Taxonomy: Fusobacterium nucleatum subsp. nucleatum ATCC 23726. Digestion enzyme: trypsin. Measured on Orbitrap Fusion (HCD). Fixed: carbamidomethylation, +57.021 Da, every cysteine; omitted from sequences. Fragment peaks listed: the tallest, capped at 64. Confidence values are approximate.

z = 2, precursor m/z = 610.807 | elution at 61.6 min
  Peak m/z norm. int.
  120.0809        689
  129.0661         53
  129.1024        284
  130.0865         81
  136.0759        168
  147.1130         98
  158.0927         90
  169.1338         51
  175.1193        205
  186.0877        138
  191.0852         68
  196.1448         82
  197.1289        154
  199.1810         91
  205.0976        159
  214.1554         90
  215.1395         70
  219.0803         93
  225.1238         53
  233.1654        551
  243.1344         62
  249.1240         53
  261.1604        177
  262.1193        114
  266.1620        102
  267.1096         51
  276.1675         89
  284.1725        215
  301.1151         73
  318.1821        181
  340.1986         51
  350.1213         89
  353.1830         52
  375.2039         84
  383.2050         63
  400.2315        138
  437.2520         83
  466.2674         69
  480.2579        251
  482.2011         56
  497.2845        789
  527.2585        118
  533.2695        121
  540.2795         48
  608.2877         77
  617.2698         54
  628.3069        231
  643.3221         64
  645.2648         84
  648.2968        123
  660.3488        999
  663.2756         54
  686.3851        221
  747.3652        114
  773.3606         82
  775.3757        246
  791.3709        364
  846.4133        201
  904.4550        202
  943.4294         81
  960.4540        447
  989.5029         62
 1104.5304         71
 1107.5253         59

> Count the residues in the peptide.
10 residues long.

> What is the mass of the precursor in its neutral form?
By the relation M = (m/z − 1.00728) × 2, M is 1219.599 Da.

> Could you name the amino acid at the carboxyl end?
It is arginine (R).

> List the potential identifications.
LFNADYPPQR, confident, 99%

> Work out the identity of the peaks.
120.0809 immonium F | 136.0759 immonium Y | 158.0927 y1-NH3+ | 175.1193 y1+ | 186.0877 NA internal | 233.1654 a2+ | 261.1604 b2+ | 262.1193 FN internal | 301.1151 NAD internal | 375.2039 b3+ | 383.2050 y3-NH3+ | 400.2315 y3+ | 480.2579 y4-NH3+ | 497.2845 y4+ | 643.3221 y5-NH3+ | 660.3488 y5+ | 775.3757 y6+ | 846.4133 y7+ | 943.4294 y8-NH3+ | 960.4540 y8+ | 1107.5253 y9+
Probable co-eluting peptide: FGIIYTGGEHK, charge 2, m/z 611.32; its peaks: 147.1130 y1+ | 205.0976 b2+ | 284.1725 y2+ | 318.1821 b3+ | 527.2585 y5+ | 628.3069 y6+ | 791.3709 y7+ | 904.4550 y8+